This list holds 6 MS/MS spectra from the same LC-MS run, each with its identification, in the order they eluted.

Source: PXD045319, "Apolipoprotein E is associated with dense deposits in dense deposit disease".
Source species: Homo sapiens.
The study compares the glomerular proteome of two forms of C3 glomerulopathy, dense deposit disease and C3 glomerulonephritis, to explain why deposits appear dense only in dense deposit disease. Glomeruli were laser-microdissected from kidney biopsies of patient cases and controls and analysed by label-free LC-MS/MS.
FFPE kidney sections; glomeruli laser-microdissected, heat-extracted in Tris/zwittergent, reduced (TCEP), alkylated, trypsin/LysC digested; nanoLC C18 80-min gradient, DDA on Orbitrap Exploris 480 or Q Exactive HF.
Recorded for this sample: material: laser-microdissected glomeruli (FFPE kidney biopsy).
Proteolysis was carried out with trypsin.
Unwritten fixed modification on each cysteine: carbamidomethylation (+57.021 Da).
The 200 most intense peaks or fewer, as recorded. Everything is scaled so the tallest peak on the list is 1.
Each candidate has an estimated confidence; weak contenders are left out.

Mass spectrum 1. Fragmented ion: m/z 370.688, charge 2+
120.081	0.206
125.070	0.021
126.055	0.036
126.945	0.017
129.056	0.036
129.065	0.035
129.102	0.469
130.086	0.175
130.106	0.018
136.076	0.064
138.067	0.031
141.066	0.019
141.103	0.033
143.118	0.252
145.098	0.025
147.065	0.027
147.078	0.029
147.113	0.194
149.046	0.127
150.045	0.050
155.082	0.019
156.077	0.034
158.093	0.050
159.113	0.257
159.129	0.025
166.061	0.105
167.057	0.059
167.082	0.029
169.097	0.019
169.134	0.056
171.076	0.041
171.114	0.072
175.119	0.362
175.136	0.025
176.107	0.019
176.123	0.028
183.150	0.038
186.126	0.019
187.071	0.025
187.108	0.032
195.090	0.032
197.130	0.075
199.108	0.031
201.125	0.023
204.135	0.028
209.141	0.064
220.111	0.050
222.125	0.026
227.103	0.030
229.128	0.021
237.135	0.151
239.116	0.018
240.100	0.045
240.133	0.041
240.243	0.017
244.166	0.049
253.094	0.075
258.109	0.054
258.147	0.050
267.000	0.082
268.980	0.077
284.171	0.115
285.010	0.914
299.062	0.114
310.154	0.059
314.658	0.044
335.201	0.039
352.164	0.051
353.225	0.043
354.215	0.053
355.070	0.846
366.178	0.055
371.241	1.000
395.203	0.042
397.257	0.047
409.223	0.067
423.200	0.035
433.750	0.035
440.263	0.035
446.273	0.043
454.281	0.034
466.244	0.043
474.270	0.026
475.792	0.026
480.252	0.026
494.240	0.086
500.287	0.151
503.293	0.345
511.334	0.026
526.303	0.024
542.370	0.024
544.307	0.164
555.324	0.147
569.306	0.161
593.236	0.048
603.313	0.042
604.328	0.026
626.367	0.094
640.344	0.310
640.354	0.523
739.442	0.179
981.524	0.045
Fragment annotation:
y1 +K	147.11
y2 +G	204.14
y6	603.31
b2 +HV	237.14
b3 +D	352.16
b4 +A	423.20
y1-H2O	129.10
y1-NH3	130.09
y2-H2O	186.13
y2-NH3	187.11
a2	209.14
a4	395.20
y1-H2O isotope	130.11
Match: HVDANGK
Match probability: 0.90

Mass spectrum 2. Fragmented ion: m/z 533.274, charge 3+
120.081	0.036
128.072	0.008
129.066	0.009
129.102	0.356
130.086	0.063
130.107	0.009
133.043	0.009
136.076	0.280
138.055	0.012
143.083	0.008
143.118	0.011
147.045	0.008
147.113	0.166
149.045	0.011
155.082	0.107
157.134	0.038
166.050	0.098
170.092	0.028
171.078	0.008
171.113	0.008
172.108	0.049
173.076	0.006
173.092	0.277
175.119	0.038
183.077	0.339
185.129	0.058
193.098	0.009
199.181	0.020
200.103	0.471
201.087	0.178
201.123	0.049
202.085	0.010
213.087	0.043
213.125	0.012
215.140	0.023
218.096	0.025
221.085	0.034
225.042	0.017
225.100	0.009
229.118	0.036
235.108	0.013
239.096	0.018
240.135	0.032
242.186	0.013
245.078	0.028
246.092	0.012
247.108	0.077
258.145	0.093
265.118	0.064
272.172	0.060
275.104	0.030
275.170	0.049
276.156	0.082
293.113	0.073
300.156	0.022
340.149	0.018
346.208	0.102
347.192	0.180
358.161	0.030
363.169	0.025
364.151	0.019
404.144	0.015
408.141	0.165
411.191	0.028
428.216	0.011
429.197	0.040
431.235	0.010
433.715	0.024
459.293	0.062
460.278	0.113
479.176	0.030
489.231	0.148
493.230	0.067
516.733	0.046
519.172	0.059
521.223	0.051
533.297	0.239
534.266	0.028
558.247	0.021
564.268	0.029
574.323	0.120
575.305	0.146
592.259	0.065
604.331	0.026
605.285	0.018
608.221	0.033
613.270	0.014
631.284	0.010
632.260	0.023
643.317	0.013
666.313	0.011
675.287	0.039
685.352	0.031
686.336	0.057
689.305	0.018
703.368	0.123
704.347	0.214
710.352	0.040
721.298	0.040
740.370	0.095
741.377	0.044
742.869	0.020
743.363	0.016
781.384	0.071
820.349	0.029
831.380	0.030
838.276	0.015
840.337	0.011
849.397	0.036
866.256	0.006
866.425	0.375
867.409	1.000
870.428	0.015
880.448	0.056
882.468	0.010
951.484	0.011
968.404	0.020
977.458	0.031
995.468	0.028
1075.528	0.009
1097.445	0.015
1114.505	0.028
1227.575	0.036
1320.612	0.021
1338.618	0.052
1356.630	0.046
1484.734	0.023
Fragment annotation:
y1 +K	147.11
y5	604.33
y7 +EH	870.43
y9 +DE	1114.51
y10 +L	1227.58
y11 +E	1356.63
y12 +K	1484.73
y12 2+	742.87
b2 +LK	242.19
b10 2+	605.29
b11 +E	1338.62
y1-H2O	129.10
y1-NH3	130.09
b8-NH3	977.46
b8-NH3 2+	489.23
b11-H2O	1320.61
y1-H2O isotope	130.11
Match: LKELDEEHSQELK
Match probability: 0.90

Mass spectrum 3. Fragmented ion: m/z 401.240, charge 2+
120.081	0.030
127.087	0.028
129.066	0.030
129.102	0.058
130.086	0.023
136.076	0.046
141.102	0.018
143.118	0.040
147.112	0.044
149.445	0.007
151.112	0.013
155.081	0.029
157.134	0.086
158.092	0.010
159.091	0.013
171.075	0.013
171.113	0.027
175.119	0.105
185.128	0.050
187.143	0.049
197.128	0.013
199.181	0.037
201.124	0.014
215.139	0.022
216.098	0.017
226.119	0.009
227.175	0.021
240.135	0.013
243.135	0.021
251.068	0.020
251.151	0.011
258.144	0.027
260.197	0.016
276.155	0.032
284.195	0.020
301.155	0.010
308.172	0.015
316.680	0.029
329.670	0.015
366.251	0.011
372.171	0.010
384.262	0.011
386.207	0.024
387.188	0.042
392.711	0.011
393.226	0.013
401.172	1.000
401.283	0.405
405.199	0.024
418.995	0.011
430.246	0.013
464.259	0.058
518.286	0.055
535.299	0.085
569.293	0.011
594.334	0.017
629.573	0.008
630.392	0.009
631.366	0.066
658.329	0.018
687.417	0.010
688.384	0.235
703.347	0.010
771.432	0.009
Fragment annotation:
y1 +K	147.11
y2 +E	276.16
y3 +E	405.20
y4 +L	518.29
y5 +L	631.37
y6 +G	688.38
b2 +LG	171.11
b3 +L	284.20
y1-H2O	129.10
y1-NH3	130.09
y2-H2O	258.14
y3-H2O	387.19
a2	143.12
Match: LGLLEEK
Match probability: 0.98

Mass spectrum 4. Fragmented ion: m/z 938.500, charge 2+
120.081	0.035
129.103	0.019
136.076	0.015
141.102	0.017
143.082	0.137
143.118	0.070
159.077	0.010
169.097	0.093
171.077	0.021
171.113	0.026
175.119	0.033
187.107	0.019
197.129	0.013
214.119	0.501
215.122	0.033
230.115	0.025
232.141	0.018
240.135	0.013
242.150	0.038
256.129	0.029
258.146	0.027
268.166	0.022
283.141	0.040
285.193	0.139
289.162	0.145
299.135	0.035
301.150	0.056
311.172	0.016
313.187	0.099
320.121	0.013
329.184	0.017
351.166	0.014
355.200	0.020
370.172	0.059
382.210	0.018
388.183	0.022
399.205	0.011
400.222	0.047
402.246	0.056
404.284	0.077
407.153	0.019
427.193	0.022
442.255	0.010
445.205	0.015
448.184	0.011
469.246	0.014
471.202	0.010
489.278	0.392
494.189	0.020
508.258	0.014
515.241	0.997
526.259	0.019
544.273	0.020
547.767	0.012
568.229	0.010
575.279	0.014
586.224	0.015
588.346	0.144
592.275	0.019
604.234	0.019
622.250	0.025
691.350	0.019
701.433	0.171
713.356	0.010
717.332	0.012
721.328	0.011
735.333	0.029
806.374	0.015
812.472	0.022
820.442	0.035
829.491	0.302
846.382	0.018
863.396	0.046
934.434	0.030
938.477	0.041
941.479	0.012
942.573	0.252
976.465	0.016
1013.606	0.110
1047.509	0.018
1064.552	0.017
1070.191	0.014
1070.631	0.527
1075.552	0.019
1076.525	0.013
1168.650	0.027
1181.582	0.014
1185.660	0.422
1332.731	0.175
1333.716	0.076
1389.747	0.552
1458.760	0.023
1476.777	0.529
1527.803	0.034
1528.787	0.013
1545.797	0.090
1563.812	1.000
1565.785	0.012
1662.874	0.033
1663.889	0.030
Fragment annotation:
y1 +R	175.12
y2 +G	232.14
y3 +G	289.16
y4 +L	402.25
y5 +S	489.28
y6 +V	588.35
y7 +L	701.43
y8 +Q	829.49
y9 +I	942.57
y10 +A	1013.61
y11 +G	1070.63
y12 +D	1185.66
y13 +F	1332.73
y14 +G	1389.75
y15 +S	1476.78
y16 +S	1563.81
y17 +V	1662.87
b2 +AA	143.08
b3 +A	214.12
b4 +V	313.19
b5 +S	400.22
b7 +SG	544.27
b8 +F	691.35
b9 +D	806.37
b10 +G	863.40
b11 +A	934.43
b12 +I	1047.51
y8-NH3	812.47
y15-H2O	1458.76
y16-H2O	1545.80
b5-H2O	382.21
b6-H2O	469.25
b7-H2O	526.26
a4	285.19
int. AV-CO	143.12
int. VS-H2O	169.10
int. AV	171.11
int. VS	187.11
int. AVS-H2O	240.14
int. IQ	242.15
int. AVS	258.15
int. AAVS	329.18
int. SGFD	407.15
immonium F	120.08
b3 isotope	215.12
y17 isotope	1663.89
Match: AAAVSSGFDGAIQLVSLGGR
Match probability: 0.99

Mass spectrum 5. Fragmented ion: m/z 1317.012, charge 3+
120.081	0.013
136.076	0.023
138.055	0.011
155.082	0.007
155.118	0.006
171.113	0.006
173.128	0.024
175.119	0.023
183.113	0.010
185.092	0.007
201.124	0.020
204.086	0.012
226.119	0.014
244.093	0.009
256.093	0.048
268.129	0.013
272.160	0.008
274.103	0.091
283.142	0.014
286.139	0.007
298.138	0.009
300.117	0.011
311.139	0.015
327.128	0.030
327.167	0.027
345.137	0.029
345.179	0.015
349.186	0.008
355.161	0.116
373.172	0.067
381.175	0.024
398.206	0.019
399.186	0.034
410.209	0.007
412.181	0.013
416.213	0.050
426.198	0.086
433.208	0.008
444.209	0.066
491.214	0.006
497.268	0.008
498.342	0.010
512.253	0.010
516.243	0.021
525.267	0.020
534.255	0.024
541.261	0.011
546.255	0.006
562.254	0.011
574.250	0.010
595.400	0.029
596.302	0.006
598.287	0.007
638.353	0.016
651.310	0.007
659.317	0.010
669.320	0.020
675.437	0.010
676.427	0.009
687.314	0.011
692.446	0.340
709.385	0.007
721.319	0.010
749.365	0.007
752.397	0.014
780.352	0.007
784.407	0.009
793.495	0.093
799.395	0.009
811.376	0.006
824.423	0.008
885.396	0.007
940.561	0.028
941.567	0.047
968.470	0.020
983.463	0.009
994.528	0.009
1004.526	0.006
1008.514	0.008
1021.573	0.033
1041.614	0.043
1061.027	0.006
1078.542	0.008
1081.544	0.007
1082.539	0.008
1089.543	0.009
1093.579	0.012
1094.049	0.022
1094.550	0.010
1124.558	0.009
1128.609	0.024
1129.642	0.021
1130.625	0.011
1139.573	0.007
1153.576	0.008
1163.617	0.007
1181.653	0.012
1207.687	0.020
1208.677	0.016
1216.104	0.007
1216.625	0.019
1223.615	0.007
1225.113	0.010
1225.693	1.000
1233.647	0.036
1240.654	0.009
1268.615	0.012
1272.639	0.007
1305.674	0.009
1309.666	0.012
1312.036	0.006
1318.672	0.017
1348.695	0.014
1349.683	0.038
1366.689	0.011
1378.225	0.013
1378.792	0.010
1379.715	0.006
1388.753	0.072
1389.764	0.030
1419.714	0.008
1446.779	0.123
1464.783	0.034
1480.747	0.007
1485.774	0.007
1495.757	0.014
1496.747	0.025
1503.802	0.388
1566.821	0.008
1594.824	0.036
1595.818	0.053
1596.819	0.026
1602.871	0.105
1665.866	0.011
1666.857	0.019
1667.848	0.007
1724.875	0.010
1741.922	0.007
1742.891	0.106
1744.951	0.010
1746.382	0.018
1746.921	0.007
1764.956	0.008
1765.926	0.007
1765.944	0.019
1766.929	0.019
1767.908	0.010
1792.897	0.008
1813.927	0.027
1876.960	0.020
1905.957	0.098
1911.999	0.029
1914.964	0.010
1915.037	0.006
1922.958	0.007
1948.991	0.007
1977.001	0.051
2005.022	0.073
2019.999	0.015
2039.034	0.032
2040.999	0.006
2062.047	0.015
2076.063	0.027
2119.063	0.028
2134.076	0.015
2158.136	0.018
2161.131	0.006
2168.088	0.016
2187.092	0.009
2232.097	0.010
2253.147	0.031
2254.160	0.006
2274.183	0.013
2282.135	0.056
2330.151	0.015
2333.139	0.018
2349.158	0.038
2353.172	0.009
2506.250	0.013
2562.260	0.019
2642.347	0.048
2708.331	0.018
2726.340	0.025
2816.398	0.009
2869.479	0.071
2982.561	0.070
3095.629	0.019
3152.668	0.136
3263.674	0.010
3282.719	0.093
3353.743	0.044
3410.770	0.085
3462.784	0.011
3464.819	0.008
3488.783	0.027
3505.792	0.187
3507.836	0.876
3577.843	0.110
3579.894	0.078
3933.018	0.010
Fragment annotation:
y1 +R	175.12
y4 +PLL	498.34
y6 +PP	692.45
y7 +T	793.50
y8 +F	940.56
y9 +T	1041.61
y11 +PS	1225.69
y12 +Y	1388.75
y17	1912.00
y19 +FV	2158.14
y32	3505.79
b3 +GDT	274.10
b4 +V	373.17
b5 +A	444.21
b6 +P	541.26
b7 +G	598.29
b8 +A	669.32
b11 +EGL	968.47
b12 +L	1081.54
b15 +NLR	1464.78
y11-H2O	1207.69
y14-NH3	1485.77
y16-H2O	1746.92
y29-NH3	3263.67
y32-NH3	3488.78
b3-H2O	256.09
b4-H2O	355.16
b5-H2O	426.20
b8-H2O	651.31
b9-H2O	780.35
b15-H2O	1446.78
b20-H2O	2020.00
b22-H2O	2330.15
a4	345.18
a5	416.21
int. PG	155.08
int. VA	171.11
int. TV-CO	173.13
int. TV-H2O	183.11
int. PS	185.09
int. TV	201.12
int. APG	226.12
int. PST-H2O	268.13
int. TVA	272.16
int. FY-CO	283.14
int. PST	286.14
int. FY	311.14
int. VFY	410.21
int. PGAEG	412.18
int. PSTF	433.21
int. PGAEGL	525.27
int. PSTFT	534.26
int. PDDFV	574.25
int. PDDFVF	721.32
immonium F	120.08
immonium Y	136.08
b12 isotope	1082.54
y12 isotope	1389.76
Match: GDTVAPGAEGLLNLRPDDFVFYVGGYPSTFTPPPLLR
Match probability: 0.90

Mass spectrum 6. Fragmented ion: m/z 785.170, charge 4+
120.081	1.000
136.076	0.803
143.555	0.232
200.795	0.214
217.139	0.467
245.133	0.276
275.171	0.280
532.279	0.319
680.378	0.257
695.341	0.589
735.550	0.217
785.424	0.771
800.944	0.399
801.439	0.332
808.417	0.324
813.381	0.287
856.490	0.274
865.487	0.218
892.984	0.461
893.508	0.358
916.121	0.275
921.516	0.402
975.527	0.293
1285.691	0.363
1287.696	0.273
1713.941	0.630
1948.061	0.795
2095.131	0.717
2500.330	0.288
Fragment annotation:
y3 +GAK	275.17
y5 +QE	532.28
y6 +Y	695.34
y7 +L	808.42
y8 +L	921.52
y11 +HNL	1285.69
y14 2+ +TTL	800.94
y15 +I	1713.94
y16 2+ +A	892.98
y17 +Y	1948.06
y18 +F	2095.13
b2 +ML	245.13
b8-H2O	813.38
a2	217.14
immonium F	120.08
immonium Y	136.08
y14 2+ isotope	801.44
Match: MLSSPVESVLFYAITTLHNLLLYQEGAK
Match probability: 0.90